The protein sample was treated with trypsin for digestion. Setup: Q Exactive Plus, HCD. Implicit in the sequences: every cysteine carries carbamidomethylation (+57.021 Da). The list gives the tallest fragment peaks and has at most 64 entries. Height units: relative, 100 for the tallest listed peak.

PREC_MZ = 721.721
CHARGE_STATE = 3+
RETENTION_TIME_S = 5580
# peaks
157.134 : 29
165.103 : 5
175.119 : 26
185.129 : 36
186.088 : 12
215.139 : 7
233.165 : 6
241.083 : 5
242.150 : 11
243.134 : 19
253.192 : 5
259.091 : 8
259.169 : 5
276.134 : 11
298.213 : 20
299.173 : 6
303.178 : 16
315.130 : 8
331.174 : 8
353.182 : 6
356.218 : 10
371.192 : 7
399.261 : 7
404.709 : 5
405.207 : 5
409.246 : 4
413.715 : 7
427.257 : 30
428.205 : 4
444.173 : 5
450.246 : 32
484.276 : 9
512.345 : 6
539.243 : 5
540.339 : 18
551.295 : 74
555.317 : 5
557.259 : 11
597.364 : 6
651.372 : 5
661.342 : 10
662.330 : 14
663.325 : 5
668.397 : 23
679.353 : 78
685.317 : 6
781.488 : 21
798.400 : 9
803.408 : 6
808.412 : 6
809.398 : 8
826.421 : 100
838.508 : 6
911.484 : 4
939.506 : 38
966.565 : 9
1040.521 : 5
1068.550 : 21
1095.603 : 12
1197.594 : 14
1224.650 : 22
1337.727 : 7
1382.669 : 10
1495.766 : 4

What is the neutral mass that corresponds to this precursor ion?
Using (m/z − 1.00728) × 3, the mass is 2162.141 Da.

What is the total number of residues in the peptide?
18 amino acid residues.

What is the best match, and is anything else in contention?
ALLELQLGQEELFQTFQR
Certainty: firm, 99%
Could also be: n/a

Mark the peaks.
y1+ 175.119
y2+ 303.178
y3+ 450.246
y4+ 551.295
y5+ 679.353
y6+ 826.421
y6++ 413.715
y7+ 939.506
y8+ 1068.550
y9+ 1197.594
y10++ 663.325
y11+ 1382.669
y12+ 1495.766
b2+ 185.129
b3+ 298.213
b4+ 427.257
b5+ 540.339
b6+ 668.397
b7+ 781.488
b8+ 838.508
b9+ 966.565
b10+ 1095.603
b11+ 1224.650
b12+ 1337.727
y5-H2O+ 661.342
y5-NH3+ 662.330
y5-H2O++ 331.174
y6-H2O+ 808.412
y6-NH3+ 809.398
y6-H2O++ 404.709
y13-H2O++ 803.408
b4-H2O+ 409.246
b6-NH3+ 651.372
a2+ 157.134
a4+ 399.261
a5+ 512.345
internal GQ 186.088
internal LE-CO 215.139
internal EE-H2O 241.083
internal LQ 242.150
internal LE 243.134
internal EE 259.091
internal FQ 276.134
internal QLG 299.173
internal GQE 315.130
internal ELQ-H2O 353.182
internal LLE 356.218
internal ELQ 371.192
internal GQEE 444.173
internal LELQ 484.276
y6-H2O++ isotope 405.207

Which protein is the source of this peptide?
Pyruvate kinase (WBGene00108891, A0A2A6BV53, Pristionchus pacificus), residues 175 to 192; the same sequence is also encoded elsewhere (other genes: 1).